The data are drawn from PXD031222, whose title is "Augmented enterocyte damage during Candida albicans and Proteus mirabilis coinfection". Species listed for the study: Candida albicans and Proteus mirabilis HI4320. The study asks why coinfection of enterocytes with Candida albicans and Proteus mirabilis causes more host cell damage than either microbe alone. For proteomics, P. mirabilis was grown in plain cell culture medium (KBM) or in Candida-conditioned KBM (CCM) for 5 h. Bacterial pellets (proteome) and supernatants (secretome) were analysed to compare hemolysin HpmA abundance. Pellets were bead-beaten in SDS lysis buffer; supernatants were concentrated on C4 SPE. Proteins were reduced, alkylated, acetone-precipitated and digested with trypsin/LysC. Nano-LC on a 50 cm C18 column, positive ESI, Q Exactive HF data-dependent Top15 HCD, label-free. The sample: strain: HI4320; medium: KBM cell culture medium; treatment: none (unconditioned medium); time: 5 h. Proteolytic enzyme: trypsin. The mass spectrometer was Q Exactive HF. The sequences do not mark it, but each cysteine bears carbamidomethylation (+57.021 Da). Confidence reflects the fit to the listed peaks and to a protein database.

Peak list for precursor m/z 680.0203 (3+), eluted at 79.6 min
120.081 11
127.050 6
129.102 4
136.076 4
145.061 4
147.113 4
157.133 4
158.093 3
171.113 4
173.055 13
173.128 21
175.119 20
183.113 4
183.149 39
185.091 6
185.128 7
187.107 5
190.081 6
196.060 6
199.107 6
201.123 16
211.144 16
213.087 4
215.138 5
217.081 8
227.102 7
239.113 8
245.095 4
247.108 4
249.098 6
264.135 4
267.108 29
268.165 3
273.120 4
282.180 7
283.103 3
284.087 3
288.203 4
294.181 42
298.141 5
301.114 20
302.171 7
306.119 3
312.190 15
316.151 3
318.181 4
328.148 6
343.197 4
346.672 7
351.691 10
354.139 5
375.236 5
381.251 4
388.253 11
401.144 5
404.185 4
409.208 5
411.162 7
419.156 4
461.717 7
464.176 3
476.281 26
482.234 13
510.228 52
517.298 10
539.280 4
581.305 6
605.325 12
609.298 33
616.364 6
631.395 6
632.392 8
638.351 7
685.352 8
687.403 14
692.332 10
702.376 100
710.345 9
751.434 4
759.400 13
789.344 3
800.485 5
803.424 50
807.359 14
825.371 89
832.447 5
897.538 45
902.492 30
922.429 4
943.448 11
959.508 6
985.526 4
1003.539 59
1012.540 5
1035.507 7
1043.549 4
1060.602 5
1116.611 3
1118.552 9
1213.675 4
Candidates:
1. HESGVVTDPITVTPETSLR, probability 99%
Modified residues: none
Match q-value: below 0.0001
Species: Proteus mirabilis
Neutral mass: 2037.039 Da
Fragment assignments: internal SG-H2O 127.050; internal SG 145.061; y1-NH3 158.093; internal TP-CO 171.113; internal VT-CO 173.128; y1 175.119; internal VT-H2O 183.113; internal PI-CO 183.149; internal DP-CO 185.091; internal TP 199.107; internal VT 201.123; internal PI 211.144; internal DP 213.087; internal IT 215.138; internal ES 217.081; internal PE 227.102; a2 239.113; b2-H2O 249.098; b2 267.108; y2 288.203; internal PIT-H2O 294.181; internal VTD-H2O 298.141; internal TVT 302.171; internal PIT 312.190; internal VTD 316.151; internal TPE 328.148; internal SGVV 343.197; b7-H2O(2+) 346.672; y6(2+) 351.691; b3 354.139; y3 375.236; b8-H2O(2+) 404.185; b4 411.162; b9(2+) 461.717; y4 476.281; a5 482.234; b5 510.228; a6 581.305; y5 605.325; b6 609.298; y6-NH3 685.352; b7-H2O 692.332; y6 702.376; b7 710.345; y7 803.424; b8-H2O 807.359; b8 825.371; y8 902.492; b9 922.429; y9-H2O 985.526; y9 1003.539; b10 1035.507; b11-H2O 1118.552; y11 1213.675